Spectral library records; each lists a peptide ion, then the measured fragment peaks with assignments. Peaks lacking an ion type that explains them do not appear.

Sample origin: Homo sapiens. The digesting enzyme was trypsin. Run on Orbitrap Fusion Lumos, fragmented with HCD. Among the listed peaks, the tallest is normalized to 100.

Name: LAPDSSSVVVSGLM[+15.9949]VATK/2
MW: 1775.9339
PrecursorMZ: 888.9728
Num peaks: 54
129.102 5 y1-H2O
147.113 7 y1
157.133 10 a2
185.092 9 PD-CO internal
185.128 8 b2
213.087 43 PD internal
248.160 14 y2
282.108 11 PDS-H2O internal
284.124 4 APD internal
300.119 41 PDS internal
318.148 3 GLM[+15.9949] internal
319.197 20 y3
371.157 3 APDS internal
387.151 22 PDSS internal
405.181 5 SGLM[+15.9949] internal
418.266 14 y4
466.234 3 b5-H2O
474.183 16 PDSSS internal
501.302 6 y5-CH4SO
553.261 4 b6-H2O
565.301 11 y5
573.252 29 PDSSSV internal
640.292 4 b7-H2O
671.409 12 y7-CH4SO
678.386 5 y6
735.409 34 y7
739.363 8 b8-H2O
757.375 9 b8
758.442 27 y8-CH4SO
764.915 8 y16-CH4SO++
765.416 10 y16-CH4SO++ M+1
787.910 11 y16-H2O++
796.914 33 y16++
797.415 38 y16++ M+1
822.440 86 y8
832.433 4 y17++
856.445 6 b9
857.511 30 y9-CH4SO
903.498 4 y9-H2O
921.508 85 y9
956.579 38 y10-CH4SO
1020.576 100 y10
1055.645 12 y11-CH4SO
1119.645 25 y11
1142.679 10 y12-CH4SO
1206.678 24 y12
1229.708 8 y13-CH4SO
1293.710 14 y13
1316.747 6 y14-CH4SO
1380.741 13 y14
1431.772 4 y15-CH4SO
1495.765 6 y15
1528.819 3 y16-CH4SO
1592.823 6 y16
Assignment confidence: almost certain, 99%

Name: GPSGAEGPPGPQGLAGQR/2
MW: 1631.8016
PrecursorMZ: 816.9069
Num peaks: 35
127.086 12 a2
155.081 10 b2
175.119 17 y1
187.071 6 EG internal
224.103 5 b3-H2O
242.114 10 b3
299.135 7 b4
313.150 6 PSGA internal
315.130 7 GAEG internal
342.177 9 a5
352.161 10 b5-H2O
360.199 18 y3
370.172 11 b5
431.237 16 y4
481.204 14 b6-H2O
490.767 7 y10++
499.215 17 b6
538.226 10 b7-H2O
539.294 73 y11++
556.235 11 b7
567.805 11 y12++
601.342 15 y6
788.399 6 y17++
807.359 7 b10
807.907 10 p-H2O++
808.403 12 p-H2O++ M+1
826.454 22 y8
883.476 17 y9
980.528 53 y10
1077.580 91 y11
1134.602 100 y12
1202.582 7 b14
1263.646 36 y13
1334.683 6 y14
1478.735 9 y16
Assignment confidence: almost certain, 99%

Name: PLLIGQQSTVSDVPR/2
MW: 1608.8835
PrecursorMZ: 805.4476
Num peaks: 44
175.119 8 y1
183.149 29 a2
186.087 2 GQ internal
197.128 2 VP internal
199.180 7 LL-CO internal
201.123 1 TV internal
211.144 64 b2
227.176 4 LL internal
255.145 3 y2-NH3
272.172 18 y2
299.171 2 IGQ internal
324.228 69 b3
371.240 24 y3
409.317 12 a4
412.256 2 LIGQ internal
427.230 2 IGQQ internal
437.312 10 b4
466.339 3 a5
486.268 3 y4
494.334 3 b5
573.299 14 y5
622.393 5 b6
643.839 2 y12++
672.368 7 y6
700.380 4 y13++
750.451 3 b7
756.388 2 y7-NH3
773.416 11 y7
796.450 3 p-H2O++
796.940 4 p-NH3++
860.448 30 y8
970.502 2 y9-H2O
971.481 5 y9-NH3
988.507 26 y9
1099.542 5 y10-NH3
1116.565 17 y10
1155.576 3 y11-H2O
1156.561 8 y11-NH3
1173.586 100 y11
1239.663 3 b12
1269.649 3 y12-NH3
1286.670 46 y12
1399.753 18 y13
1512.833 2 y14
Assignment confidence: almost certain, 99%

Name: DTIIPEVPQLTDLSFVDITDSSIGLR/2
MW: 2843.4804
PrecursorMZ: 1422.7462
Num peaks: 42
175.119 8 y1
199.071 7 b2-H2O
217.081 13 b2
302.171 6 a3
312.155 100 b3-H2O
326.170 51 PEV internal
330.165 70 b3
339.202 10 PQL internal
340.186 5 IPE internal
345.224 9 y3
415.255 5 a4
439.255 5 IPEV internal
440.250 7 PQLT internal
443.249 29 b4
540.305 3 b5
545.339 6 y5
551.283 4 PEVPQ internal
555.277 12 PQLTD internal
632.372 47 y6
664.365 5 PEVPQL internal
668.360 6 PQLTDL internal
740.420 4 a7
747.399 14 y7
750.404 4 b7-H2O
768.416 12 b7
848.446 21 y8
961.531 20 y9
993.525 5 b9
1030.537 7 y19-NH3++
1039.045 16 y19++
1076.557 23 y10
1175.625 13 y11
1193.119 3 y22-NH3++
1201.623 4 y22++
1322.693 11 b12
1323.698 12 b12 M+1
1409.725 19 y13
1410.726 24 y13 M+1
1637.846 7 y15
1638.841 11 y15 M+1
1738.883 9 y16
1739.886 13 y16 M+1
Assignment confidence: almost certain, 99%

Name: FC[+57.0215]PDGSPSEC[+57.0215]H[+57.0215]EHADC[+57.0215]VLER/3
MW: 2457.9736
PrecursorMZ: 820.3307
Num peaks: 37
120.081 28 F immonium
175.119 9 y1
185.092 2 SP internal
213.087 4 PD internal
254.114 2 SPS-H2O internal
270.108 3 PDG internal
272.124 7 SPS internal
280.111 9 a2
308.106 25 b2
329.145 2 GSPS internal
357.140 5 PDGS internal
417.246 2 y3
676.344 14 y5
717.966 16 y18+++
741.814 6 y11++
771.309 4 y19+++
791.372 3 y6
806.338 2 y12++
841.345 2 y13-NH3++
849.850 3 y13++
862.408 4 y7
889.374 3 y14-H2O++
889.870 4 y14-NH3++
898.377 42 y14++
932.890 2 y15-H2O++
941.893 7 y15++
961.400 5 y16-H2O++
961.898 8 y16-NH3++
970.404 37 y16++
999.462 6 y8
1018.911 4 y17-H2O++
1027.918 15 y17++
1067.440 12 y18-H2O++
1067.937 21 y18-NH3++
1076.444 100 y18++
1128.504 2 y9
1482.618 2 y11
Assignment confidence: highly likely, 90%